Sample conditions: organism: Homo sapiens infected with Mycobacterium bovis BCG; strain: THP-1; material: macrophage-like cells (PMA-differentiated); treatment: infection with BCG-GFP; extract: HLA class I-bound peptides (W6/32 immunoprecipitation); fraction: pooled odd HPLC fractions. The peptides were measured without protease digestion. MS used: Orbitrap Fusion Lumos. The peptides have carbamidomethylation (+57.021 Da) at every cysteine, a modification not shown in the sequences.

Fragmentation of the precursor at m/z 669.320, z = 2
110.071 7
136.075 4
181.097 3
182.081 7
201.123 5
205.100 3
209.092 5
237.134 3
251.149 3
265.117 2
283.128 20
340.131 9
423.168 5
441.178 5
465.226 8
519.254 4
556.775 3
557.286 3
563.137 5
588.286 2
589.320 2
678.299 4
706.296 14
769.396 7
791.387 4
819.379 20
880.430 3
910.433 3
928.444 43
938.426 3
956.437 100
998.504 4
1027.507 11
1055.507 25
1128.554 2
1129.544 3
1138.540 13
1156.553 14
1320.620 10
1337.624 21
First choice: (-17.03)-QPMTQHLHVTY
How sure: near certain
Modifications: cyclisation to pyroglutamate on the N-terminus
Intensity explained: 91%
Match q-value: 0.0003
From protein: Peroxynitrite isomerase THAP4 (THAP4, Q8WY91)
Position in protein: 562-572
Observed mass: 1336.625 Da
Ion assignments: 182.081 -> y1; 283.128 -> y2; 519.254 -> y4; 769.396 -> y6; 998.504 -> y8; 1129.544 -> y9; 209.092 -> b2; 340.131 -> b3; 441.178 -> b4; 706.296 -> b6; 819.379 -> b7; 956.437 -> b8; 1055.507 -> b9; 1156.553 -> b10; 265.117 -> y2-H2O; 880.430 -> y7-NH3; 423.168 -> b4-H2O; 938.426 -> b8-H2O; 1138.540 -> b10-H2O; 181.097 -> a2; 678.299 -> a6; 791.387 -> a7; 928.444 -> a8; 1027.507 -> a9; 1128.554 -> a10; 1337.624 -> precursor; 201.123 -> VT internal; 237.134 -> HV internal; 251.149 -> HL internal; 110.071 -> H immonium; 136.075 -> Y immonium